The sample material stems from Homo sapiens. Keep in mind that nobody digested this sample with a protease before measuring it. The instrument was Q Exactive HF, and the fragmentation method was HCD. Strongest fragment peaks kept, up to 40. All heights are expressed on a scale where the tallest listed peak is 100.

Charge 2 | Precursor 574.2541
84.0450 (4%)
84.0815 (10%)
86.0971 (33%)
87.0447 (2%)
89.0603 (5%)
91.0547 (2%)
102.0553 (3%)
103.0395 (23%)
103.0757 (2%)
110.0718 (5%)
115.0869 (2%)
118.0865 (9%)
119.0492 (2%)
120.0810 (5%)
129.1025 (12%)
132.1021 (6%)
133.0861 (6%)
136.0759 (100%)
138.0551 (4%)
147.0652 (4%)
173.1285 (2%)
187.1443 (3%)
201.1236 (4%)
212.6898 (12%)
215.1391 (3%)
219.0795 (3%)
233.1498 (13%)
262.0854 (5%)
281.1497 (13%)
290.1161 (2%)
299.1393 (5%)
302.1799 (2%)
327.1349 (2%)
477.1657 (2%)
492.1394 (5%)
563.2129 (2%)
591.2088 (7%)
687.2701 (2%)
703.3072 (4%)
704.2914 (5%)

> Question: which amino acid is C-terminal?
The residue is valine (V).

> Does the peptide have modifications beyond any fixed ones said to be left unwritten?
Yes: oxidation on M2.

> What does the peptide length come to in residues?
9 residues long.

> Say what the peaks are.
- 86.0971: imm(L/I)
- 118.0865: y1
- 136.0759: imm(Y)
- 262.0854: b2
- 281.1497: y2
- 299.1393: int. YY-28
- 327.1349: int. YY
- 477.1657: int. M[Oxidation]DDV
- 492.1394: b4
- 563.2129: a5
- 591.2088: b5
- 687.2701: b6-17
- 704.2914: b6

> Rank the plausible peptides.
NM[Oxidation]DDVIYYV
Match probability: 0.99

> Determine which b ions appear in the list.
b2, b4, b5 and b6.

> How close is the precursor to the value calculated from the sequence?
The deviation from the calculated m/z of 574.2524 is +2.9 ppm.